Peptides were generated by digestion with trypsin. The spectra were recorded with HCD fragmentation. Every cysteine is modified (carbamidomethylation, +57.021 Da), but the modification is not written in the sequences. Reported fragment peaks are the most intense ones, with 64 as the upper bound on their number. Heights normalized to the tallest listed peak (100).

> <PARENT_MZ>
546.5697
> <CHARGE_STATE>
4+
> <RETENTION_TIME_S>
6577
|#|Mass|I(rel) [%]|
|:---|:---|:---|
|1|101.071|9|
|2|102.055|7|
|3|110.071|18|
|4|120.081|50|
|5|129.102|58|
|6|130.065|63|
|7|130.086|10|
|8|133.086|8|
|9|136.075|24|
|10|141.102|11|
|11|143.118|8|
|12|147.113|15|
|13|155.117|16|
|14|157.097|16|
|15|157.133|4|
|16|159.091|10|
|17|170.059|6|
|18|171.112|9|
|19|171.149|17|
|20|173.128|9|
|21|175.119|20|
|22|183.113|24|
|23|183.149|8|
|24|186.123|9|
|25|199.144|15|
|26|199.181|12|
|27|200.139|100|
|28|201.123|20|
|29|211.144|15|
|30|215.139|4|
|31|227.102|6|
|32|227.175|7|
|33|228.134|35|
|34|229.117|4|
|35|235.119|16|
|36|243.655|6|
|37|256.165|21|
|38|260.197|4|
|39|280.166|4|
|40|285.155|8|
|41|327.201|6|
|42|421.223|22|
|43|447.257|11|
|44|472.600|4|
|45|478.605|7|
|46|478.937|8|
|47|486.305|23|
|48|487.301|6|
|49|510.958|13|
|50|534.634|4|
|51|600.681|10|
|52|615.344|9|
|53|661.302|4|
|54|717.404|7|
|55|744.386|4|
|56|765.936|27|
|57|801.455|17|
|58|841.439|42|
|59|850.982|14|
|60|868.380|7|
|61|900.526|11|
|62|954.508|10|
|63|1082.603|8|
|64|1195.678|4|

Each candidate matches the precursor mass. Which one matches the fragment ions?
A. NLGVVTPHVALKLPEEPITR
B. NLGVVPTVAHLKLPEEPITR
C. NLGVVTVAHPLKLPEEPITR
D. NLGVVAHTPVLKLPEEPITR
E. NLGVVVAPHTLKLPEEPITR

The peptide is NLGVVVAPHTLKLPEEPITR (E).

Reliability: high, 99%
Identified fragments: 175.119 y1 | 486.305 y4 | 243.655 y4^2 | 615.344 y5 | 744.386 y6 | 841.439 y7 | 421.223 y7^2 | 954.508 y8 | 1082.603 y9 | 717.404 y12^2 | 478.605 y12^3 | 765.936 y13^2 | 510.958 y13^3 | 801.455 y14^2 | 534.634 y14^3 | 850.982 y15^2 | 900.526 y16^2 | 600.681 y16^3 | 228.134 b2 | 285.155 b3 | 186.123 y3-H2O^2 | 200.139 a2 | 129.102 int GV-CO | 143.118 int LG-CO | 157.097 int GV | 171.112 int LG | 171.149 int VV-CO | 183.149 int LP-CO | 199.144 int VV | 211.144 int LP | 215.139 int TL | 227.102 int PE | 235.119 int PH | 256.165 int GVV | 102.055 imm. E | 110.071 imm. H | 478.937 y12^3 M+1